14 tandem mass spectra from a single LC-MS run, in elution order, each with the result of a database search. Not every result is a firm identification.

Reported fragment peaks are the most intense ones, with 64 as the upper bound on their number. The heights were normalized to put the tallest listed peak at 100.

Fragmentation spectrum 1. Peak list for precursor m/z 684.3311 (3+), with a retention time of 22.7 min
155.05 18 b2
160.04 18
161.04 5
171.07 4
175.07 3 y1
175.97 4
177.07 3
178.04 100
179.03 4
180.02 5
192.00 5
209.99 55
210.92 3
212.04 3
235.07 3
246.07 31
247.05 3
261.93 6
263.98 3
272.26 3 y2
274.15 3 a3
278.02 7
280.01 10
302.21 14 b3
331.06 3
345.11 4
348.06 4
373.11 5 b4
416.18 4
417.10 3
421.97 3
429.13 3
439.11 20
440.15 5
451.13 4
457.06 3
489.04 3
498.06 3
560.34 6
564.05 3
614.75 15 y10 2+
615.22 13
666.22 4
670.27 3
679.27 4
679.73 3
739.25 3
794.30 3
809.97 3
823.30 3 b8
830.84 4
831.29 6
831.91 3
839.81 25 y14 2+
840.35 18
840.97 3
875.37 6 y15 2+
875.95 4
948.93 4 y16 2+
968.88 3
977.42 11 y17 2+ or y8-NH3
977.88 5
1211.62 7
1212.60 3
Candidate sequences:
  PGFAPSHEPHHC[+57.0215]TPARPR, confident, 99%
Precursor error: +0.5 ppm | Explained intensity: 20% | Backbone bonds with an ion: 6 of 17

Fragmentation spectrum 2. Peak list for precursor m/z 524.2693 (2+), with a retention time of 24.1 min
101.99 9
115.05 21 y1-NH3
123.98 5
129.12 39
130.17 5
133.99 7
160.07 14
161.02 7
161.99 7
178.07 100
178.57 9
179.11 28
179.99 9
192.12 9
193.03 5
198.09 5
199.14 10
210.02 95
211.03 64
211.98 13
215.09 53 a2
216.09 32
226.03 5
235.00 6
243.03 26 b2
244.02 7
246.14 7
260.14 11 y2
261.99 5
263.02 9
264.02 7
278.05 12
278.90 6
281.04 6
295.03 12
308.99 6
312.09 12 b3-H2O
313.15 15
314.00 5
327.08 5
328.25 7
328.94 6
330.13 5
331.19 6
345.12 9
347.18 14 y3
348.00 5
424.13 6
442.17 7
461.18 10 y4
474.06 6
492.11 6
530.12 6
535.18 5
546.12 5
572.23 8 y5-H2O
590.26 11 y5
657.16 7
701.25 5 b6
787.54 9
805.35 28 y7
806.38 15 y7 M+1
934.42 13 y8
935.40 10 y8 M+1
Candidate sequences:
  IESQENSKL, confident, 99%
Precursor error: -0.3 ppm | Explained intensity: 26% | Backbone bonds with an ion: 6 of 8

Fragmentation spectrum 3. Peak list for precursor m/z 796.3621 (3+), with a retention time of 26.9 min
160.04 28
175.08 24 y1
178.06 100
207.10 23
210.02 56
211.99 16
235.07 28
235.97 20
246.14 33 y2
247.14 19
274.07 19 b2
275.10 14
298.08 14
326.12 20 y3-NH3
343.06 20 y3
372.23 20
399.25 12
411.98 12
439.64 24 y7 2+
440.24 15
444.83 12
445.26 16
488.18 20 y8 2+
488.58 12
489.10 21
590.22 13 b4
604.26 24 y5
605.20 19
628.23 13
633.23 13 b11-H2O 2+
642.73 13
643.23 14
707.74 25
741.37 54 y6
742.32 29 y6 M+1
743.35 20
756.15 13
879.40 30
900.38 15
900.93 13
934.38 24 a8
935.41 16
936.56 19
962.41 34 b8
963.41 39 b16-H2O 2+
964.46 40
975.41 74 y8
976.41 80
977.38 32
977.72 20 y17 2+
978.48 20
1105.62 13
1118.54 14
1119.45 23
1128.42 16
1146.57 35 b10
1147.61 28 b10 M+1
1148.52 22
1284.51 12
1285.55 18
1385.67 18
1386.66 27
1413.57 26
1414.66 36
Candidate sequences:
  C[+57.0215]IC[+57.0215]RPGFAPSHEPHHC[+57.0215]TPAR, confident, 99%
Precursor error: +0.6 ppm | Explained intensity: 34% | Backbone bonds with an ion: 12 of 19

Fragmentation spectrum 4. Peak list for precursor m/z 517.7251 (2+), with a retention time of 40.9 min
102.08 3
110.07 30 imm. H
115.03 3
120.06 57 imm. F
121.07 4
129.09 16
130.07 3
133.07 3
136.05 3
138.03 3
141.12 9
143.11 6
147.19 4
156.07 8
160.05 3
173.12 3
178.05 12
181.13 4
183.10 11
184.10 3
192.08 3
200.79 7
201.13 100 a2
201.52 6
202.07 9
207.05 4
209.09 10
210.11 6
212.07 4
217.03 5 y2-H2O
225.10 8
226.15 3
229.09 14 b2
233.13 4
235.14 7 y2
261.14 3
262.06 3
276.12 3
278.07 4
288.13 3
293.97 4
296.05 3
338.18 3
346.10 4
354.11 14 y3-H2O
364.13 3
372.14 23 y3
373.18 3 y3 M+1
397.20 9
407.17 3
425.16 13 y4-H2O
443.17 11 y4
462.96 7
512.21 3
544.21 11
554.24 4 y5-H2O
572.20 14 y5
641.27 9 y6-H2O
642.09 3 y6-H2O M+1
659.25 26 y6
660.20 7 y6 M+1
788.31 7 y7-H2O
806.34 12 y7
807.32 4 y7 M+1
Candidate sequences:
  DLFSEAHSE, confident, 99%
Precursor error: +0.4 ppm | Explained intensity: 61% | Backbone bonds with an ion: 6 of 8

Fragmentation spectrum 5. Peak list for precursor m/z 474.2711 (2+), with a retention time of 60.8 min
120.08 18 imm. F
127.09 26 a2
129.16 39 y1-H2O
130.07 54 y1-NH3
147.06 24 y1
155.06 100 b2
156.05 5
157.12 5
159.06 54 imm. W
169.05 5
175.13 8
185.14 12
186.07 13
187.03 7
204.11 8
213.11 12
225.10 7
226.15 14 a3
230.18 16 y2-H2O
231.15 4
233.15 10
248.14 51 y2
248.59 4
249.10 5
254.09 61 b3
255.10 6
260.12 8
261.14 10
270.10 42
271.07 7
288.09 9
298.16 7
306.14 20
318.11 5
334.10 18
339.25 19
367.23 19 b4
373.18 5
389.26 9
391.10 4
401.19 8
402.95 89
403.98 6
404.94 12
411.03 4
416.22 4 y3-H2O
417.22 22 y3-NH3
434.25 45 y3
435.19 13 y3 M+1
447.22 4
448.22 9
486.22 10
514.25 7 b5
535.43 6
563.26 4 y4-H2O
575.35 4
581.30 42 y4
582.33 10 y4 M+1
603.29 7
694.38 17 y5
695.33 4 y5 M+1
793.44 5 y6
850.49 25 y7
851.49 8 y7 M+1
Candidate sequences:
  PGVIFWTK, confident, 99%
Precursor error: +0.0 ppm | Explained intensity: 61% | Backbone bonds with an ion: 7 of 7

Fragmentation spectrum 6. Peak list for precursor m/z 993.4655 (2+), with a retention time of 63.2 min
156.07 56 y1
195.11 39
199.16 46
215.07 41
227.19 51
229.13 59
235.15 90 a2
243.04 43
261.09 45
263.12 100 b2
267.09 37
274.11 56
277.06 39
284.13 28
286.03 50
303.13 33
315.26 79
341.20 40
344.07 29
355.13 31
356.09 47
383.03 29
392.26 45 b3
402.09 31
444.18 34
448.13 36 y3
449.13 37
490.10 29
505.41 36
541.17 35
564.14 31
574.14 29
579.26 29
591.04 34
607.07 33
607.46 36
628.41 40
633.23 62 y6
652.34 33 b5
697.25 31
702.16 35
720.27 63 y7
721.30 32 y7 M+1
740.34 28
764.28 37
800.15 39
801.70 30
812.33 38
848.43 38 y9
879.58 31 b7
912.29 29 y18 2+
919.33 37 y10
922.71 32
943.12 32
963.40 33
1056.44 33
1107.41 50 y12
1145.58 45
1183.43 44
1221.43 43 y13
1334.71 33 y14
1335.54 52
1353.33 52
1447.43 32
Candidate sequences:
  YVELFLNSTAGASGGAYEH, confident, 99%
Precursor error: -0.1 ppm | Explained intensity: 30% | Backbone bonds with an ion: 12 of 18

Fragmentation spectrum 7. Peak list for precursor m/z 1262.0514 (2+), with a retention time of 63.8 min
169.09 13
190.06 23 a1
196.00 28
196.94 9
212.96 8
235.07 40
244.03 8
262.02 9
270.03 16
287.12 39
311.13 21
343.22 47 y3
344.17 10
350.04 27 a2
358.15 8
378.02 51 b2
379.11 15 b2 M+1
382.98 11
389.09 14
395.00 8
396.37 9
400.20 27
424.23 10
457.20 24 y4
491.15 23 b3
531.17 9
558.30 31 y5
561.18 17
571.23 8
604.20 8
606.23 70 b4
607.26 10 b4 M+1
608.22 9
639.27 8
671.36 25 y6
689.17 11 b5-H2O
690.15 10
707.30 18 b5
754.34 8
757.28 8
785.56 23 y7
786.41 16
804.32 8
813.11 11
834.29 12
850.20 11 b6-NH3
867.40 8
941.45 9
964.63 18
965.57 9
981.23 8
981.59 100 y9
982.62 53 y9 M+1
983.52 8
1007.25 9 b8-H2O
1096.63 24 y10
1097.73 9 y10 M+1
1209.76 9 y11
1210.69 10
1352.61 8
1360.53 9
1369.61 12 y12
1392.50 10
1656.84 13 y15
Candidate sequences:
  [+57.0215]-C[+57.0215]C[+57.0215]LDTC[+57.0215]GTEC[+57.0215]LDPVNITNPVK, fairly confident, 90%
Precursor error: -1.1 ppm | Explained intensity: 55% | Backbone bonds with an ion: 14 of 20

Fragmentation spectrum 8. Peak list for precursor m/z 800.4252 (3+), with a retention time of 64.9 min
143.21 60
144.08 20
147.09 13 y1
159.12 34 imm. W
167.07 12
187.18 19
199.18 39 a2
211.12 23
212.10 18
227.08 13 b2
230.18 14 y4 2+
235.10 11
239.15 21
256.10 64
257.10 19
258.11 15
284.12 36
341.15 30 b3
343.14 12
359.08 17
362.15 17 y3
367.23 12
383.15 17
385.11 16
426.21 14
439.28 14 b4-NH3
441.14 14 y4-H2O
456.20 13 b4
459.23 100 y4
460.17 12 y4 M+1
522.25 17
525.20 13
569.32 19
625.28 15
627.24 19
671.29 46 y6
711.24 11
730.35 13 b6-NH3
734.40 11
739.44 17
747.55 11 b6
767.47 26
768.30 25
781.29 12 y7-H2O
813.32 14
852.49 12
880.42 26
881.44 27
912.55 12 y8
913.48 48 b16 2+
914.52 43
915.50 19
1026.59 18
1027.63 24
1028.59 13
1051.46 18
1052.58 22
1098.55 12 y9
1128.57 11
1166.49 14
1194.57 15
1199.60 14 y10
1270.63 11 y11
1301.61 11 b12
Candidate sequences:
  LLNN[+0.9840]KYPDAVATWLKPDPSQK, fairly confident, 85%
  LLN[+0.9840]NKYPDAVATWLKPDPSQK, doubtful, 10%
The peaks do not settle the modification site.
Precursor error: +0.2 ppm | Explained intensity: 37% | Backbone bonds with an ion: 13 of 20

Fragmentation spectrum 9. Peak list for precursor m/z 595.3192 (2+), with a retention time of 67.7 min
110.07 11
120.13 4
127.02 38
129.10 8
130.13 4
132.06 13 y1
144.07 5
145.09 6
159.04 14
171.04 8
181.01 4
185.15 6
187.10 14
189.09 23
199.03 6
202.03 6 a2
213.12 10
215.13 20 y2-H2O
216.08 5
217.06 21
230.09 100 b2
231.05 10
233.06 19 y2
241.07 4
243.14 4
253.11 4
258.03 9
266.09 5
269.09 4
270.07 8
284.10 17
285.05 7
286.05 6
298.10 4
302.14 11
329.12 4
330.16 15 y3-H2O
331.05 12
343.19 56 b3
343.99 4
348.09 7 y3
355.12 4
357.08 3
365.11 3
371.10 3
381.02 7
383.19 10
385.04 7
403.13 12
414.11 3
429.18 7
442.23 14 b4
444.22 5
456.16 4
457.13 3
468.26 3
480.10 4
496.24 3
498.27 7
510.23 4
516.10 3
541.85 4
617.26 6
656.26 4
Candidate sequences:
  [+57.0215]-GDIVLTSVDTL, leaning, 75%

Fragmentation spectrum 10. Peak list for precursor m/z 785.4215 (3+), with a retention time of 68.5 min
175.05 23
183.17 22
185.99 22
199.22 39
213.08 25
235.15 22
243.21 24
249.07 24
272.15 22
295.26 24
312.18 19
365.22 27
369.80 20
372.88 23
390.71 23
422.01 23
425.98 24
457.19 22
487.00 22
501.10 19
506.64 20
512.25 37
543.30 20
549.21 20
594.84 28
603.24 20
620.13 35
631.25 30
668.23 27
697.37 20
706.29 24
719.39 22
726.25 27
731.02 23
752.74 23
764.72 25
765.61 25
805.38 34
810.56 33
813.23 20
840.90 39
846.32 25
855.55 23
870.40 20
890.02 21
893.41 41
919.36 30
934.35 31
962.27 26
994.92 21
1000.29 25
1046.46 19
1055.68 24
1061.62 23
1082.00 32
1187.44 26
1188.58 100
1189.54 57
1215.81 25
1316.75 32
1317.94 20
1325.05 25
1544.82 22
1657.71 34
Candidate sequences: unidentified

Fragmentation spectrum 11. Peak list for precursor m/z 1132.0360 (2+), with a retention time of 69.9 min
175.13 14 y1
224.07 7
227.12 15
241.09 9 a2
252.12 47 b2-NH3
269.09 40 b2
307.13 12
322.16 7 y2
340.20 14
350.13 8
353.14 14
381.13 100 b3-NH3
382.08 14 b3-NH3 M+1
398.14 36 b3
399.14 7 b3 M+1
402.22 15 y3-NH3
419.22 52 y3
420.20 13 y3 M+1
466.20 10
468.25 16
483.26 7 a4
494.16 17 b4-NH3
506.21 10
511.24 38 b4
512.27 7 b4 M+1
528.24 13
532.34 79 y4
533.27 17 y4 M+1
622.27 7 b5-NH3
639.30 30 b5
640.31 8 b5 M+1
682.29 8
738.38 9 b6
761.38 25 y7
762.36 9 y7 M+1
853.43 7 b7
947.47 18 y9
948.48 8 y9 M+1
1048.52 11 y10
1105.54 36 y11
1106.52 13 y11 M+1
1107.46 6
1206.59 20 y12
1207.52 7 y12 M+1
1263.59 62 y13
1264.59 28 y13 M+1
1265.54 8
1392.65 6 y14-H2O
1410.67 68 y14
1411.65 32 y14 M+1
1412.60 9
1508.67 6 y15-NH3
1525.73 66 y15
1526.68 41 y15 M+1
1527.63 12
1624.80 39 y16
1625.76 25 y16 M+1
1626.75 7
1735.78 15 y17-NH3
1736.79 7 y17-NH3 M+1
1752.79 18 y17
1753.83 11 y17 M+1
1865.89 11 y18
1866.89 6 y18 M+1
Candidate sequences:
  [+57.0215]-NPELQVDFGTGTGEGGDIPFR, tentative, 40%

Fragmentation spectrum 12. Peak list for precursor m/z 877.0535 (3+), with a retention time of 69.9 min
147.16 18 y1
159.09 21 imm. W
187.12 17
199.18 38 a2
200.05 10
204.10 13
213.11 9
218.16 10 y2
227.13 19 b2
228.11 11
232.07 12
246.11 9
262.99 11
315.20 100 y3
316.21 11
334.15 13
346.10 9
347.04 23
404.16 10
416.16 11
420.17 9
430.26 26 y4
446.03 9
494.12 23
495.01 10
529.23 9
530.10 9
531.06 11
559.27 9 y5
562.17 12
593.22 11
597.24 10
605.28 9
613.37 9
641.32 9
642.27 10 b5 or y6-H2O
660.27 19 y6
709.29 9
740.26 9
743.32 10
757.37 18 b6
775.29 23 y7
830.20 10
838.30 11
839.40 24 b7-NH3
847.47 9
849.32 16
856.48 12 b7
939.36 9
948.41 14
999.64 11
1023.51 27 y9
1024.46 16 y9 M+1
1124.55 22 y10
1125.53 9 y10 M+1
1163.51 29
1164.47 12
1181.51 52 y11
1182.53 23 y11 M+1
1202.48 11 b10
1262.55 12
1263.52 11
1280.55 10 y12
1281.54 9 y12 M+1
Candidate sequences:
  LLN[+0.9840]NWDVC[+57.0215]ADM[+15.9949]VGTFTDTEDPAK, tentative, 50%
  LLNN[+0.9840]WDVC[+57.0215]ADM[+15.9949]VGTFTDTEDPAK, tentative, 45%
The peaks do not settle the modification site.

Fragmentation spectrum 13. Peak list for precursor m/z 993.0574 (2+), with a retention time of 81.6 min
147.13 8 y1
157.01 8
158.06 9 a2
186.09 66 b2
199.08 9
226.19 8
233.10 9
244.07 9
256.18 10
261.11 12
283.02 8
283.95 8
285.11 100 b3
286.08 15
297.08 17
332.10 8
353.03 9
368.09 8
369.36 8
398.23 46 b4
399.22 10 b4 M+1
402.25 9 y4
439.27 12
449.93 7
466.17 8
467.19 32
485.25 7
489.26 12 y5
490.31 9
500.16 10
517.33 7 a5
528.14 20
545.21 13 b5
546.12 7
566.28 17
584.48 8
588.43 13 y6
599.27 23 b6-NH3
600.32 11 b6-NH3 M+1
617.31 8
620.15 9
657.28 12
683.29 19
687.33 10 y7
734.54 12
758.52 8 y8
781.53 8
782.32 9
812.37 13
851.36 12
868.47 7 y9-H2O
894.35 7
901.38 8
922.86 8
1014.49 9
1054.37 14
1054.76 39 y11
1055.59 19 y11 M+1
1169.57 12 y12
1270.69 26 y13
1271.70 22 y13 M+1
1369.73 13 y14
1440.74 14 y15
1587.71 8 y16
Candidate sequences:
  [+57.0215]-AGVLFAVTDPAQAVVSVGVK, leaning, 75%

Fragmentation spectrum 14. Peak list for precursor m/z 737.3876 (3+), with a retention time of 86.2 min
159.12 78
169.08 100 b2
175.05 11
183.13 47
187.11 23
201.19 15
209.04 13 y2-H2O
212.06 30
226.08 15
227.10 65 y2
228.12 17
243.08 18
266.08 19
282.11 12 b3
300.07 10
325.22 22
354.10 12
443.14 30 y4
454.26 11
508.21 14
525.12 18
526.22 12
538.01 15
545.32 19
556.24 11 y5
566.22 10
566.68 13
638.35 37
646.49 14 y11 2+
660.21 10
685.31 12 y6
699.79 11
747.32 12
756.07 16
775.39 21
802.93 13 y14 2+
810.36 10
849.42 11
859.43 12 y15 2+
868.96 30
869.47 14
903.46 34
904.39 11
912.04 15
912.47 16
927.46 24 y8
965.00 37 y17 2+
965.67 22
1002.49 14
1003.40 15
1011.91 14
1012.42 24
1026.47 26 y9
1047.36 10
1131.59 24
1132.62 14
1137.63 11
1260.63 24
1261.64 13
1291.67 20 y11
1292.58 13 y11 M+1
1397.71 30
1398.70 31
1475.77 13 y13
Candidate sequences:
  APLPNLEALHQVEIELSEHA, confident, 99%
Precursor error: +1.4 ppm | Explained intensity: 31% | Backbone bonds with an ion: 12 of 19

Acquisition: Digestion enzyme: trypsin. How were the ions fragmented? By HCD. Fragments were measured at unit resolution, so match them within 0.5 m/z.